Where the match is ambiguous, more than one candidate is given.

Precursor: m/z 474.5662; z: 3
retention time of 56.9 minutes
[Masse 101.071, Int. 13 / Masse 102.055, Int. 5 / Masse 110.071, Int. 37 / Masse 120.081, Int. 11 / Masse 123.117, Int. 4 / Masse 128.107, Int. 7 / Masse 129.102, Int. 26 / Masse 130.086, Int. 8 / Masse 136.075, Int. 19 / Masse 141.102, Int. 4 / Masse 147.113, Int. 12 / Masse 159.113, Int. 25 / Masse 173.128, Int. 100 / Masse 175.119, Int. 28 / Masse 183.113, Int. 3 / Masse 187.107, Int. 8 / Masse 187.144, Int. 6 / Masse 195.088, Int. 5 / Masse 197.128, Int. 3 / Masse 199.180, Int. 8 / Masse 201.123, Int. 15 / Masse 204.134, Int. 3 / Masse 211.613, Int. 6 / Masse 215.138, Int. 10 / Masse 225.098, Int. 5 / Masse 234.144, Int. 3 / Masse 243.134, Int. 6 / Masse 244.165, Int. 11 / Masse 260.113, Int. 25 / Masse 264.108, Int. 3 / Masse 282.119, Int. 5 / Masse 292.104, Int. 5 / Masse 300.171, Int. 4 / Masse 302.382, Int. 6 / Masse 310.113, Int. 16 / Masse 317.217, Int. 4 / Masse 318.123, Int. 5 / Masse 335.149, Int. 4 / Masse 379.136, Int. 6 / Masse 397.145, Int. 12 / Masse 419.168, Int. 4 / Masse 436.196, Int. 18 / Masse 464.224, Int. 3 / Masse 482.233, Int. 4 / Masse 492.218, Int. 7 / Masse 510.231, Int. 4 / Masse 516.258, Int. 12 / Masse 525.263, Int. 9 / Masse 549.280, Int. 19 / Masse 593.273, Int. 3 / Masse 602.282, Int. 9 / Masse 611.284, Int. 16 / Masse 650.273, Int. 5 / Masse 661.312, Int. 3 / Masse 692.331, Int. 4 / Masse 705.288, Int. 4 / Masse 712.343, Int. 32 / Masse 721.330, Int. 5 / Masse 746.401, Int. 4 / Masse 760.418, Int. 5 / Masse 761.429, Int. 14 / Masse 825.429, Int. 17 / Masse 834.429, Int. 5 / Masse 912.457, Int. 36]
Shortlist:
#1 TVDGHSIYLTC[+57.0215]R	0.99
Modified residues: carbamidomethylation on C11 | Molecular formula: C60H96N18O20S | Calculated mass: 1420.6769 Da | Share of listed intensity explained: 64% | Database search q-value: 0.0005 | Observed mass: 1420.677 Da
Annotation:
[Masse 101.071, Int. 13 = ? / Masse 102.055, Int. 5 = ? / Masse 110.071, Int. 37 = immonium H / Masse 120.081, Int. 11 = ? / Masse 123.117, Int. 4 = ? / Masse 128.107, Int. 7 = ? / Masse 129.102, Int. 26 = ? / Masse 130.086, Int. 8 = ? / Masse 136.075, Int. 19 = immonium Y / Masse 141.102, Int. 4 = ? / Masse 147.113, Int. 12 = ? / Masse 159.113, Int. 25 = ? / Masse 173.128, Int. 100 = a2 / Masse 175.119, Int. 28 = y1 / Masse 183.113, Int. 3 = b2-18 / Masse 187.107, Int. 8 = ? / Masse 187.144, Int. 6 = int(LT-28) / Masse 195.088, Int. 5 = int(GH) / Masse 197.128, Int. 3 = int(LT-18) / Masse 199.180, Int. 8 = ? / Masse 201.123, Int. 15 = b2 / Masse 204.134, Int. 3 = ? / Masse 211.613, Int. 6 = ? / Masse 215.138, Int. 10 = int(LT) / Masse 225.098, Int. 5 = int(HS) / Masse 234.144, Int. 3 = ? / Masse 243.134, Int. 6 = ? / Masse 244.165, Int. 11 = ? / Masse 260.113, Int. 25 = ? / Masse 264.108, Int. 3 = int(GHS-18) / Masse 282.119, Int. 5 = int(GHS) / Masse 292.104, Int. 5 = ? / Masse 300.171, Int. 4 = ? / Masse 302.382, Int. 6 = ? / Masse 310.113, Int. 16 = int(DGH) / Masse 317.217, Int. 4 = ? / Masse 318.123, Int. 5 = y2-17 / Masse 335.149, Int. 4 = y2 / Masse 379.136, Int. 6 = ? / Masse 397.145, Int. 12 = int(DGHS) / Masse 419.168, Int. 4 = y3-17 / Masse 436.196, Int. 18 = y3 / Masse 464.224, Int. 3 = ? / Masse 482.233, Int. 4 = a5 / Masse 492.218, Int. 7 = b5-18 / Masse 510.231, Int. 4 = b5 / Masse 516.258, Int. 12 = y8-18^2+ / Masse 525.263, Int. 9 = y8^2+ / Masse 549.280, Int. 19 = y4 / Masse 593.273, Int. 3 = ? / Masse 602.282, Int. 9 = y10-18^2+ / Masse 611.284, Int. 16 = y10^2+ / Masse 650.273, Int. 5 = ? / Masse 661.312, Int. 3 = ? / Masse 692.331, Int. 4 = b7-18 / Masse 705.288, Int. 4 = ? / Masse 712.343, Int. 32 = y5 / Masse 721.330, Int. 5 = ? / Masse 746.401, Int. 4 = ? / Masse 760.418, Int. 5 = ? / Masse 761.429, Int. 14 = ? / Masse 825.429, Int. 17 = y6 / Masse 834.429, Int. 5 = ? / Masse 912.457, Int. 36 = y7]

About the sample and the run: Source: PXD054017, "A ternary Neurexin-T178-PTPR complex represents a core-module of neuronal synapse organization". Species in the dataset: Mus musculus and Rattus norvegicus. Conditions of this sample: material: brain membrane fraction; treatment: none (input membranes); method: Q Exactive HF-X, HCD top25. The proteins had been digested by trypsin. Spectra were acquired by HCD fragmentation.